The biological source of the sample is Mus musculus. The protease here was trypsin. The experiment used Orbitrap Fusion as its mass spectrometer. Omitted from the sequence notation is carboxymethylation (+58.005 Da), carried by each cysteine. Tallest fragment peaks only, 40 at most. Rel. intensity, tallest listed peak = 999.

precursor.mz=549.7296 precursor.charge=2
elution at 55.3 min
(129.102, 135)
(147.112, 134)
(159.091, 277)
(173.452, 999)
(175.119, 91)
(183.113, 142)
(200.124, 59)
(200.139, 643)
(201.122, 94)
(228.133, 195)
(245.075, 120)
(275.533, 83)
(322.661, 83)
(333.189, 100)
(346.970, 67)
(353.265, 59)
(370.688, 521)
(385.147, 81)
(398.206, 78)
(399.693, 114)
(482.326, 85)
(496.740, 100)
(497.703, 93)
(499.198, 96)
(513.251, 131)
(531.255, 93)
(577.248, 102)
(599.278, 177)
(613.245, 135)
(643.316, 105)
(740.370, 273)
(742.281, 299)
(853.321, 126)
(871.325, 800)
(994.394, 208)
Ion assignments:
| m/z | ion |
|---|---|
| 175.12 | y1 +R |
| 499.20 | y3 +YC |
| 613.25 | y4 +N |
| 742.28 | y5 +E |
| 871.33 | y6 +E |
| 228.13 | b2 +NL |
| 853.32 | y6-H2O |
| 200.14 | a2 |
ID: NLEENYCR
Posterior probability: 98%
Modified residues: only the fixed ones
Molecular formula: C44H67N13O18S
Theoretical neutral mass: 1097.4448 Da
Precursor mass error: -0.1 ppm
Intensity explained: 35%
Backbone bonds with an ion: 5 of 7
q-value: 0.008
From protein: Plasminogen (Plg, P20918)
Residues: 318-325
Protein's organism: Mus musculus